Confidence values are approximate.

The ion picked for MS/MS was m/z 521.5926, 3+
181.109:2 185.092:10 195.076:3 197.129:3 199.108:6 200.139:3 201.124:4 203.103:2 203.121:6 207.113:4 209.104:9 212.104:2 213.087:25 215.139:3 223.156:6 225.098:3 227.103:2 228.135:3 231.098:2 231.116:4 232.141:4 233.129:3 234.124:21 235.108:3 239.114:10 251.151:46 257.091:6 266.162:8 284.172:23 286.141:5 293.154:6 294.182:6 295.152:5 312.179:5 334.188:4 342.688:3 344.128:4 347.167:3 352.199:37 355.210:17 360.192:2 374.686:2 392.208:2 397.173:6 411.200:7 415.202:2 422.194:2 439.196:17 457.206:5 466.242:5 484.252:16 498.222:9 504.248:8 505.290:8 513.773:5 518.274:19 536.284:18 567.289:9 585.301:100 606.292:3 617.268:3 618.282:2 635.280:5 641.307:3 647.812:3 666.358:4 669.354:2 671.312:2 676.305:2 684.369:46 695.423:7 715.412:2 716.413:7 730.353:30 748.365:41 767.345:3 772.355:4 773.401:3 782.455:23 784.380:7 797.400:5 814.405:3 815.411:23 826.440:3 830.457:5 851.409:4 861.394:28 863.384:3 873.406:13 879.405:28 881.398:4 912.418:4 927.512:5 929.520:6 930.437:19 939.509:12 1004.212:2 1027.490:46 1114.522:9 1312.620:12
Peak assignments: {"284.172": "y2 +HK", "355.210": "y3 +A", "484.252": "y4 +E", "585.301": "y5 +T", "293.154": "y5 2+", "684.369": "y6 +V", "342.688": "y6 2+", "815.411": "y7 +M", "930.437": "y8 +D", "1027.490": "y9 +P", "1114.522": "y10 +S", "606.292": "y11 2+ +P", "1312.620": "y12 +T", "251.151": "b2 +IH", "352.199": "b3 +T", "536.284": "b5 +PS", "748.365": "b7 +PD", "374.686": "b7 2+", "879.405": "b8 +M", "266.162": "y2-H2O", "466.242": "y4-H2O", "567.289": "y5-H2O", "666.358": "y6-H2O", "797.400": "y7-H2O", "912.418": "y8-H2O", "457.206": "y8-NH3 2+", "647.812": "y12-H2O 2+", "334.188": "b3-H2O", "518.274": "b5-H2O", "730.353": "b7-H2O", "861.394": "b8-H2O", "223.156": "a2", "851.409": "a8", "181.109": "int. AH-CO", "185.092": "int. PS", "199.108": "int. TP", "201.124": "int. VT", "203.103": "int. TE-CO", "203.121": "int. MV-CO", "209.104": "int. AH", "213.087": "int. PD", "231.098": "int. TE", "231.116": "int. MV", "239.114": "int. HT", "286.141": "int. TPS", "344.128": "int. PDM", "397.173": "int. PSPD", "439.196": "int. TEAH"}
Suggested sequence: IHTPSPDMVTEAHK, probability 99%
PTMs: none | Mass error: +0.1 ppm | Share of listed intensity explained: 74% | Bond coverage: 11 of 13 | Protein: Ribosome biogenesis protein RPF2 (RPF2, P36160) | Residues: 237-250 | Organism: Saccharomyces cerevisiae | Neutral mass: 1561.756 Da

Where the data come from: The sample was taken from Saccharomyces cerevisiae. Protein digestion was performed with trypsin. Measured on Orbitrap Fusion Lumos. Fragments with a clear isotope pattern were recalculated as singly charged ions.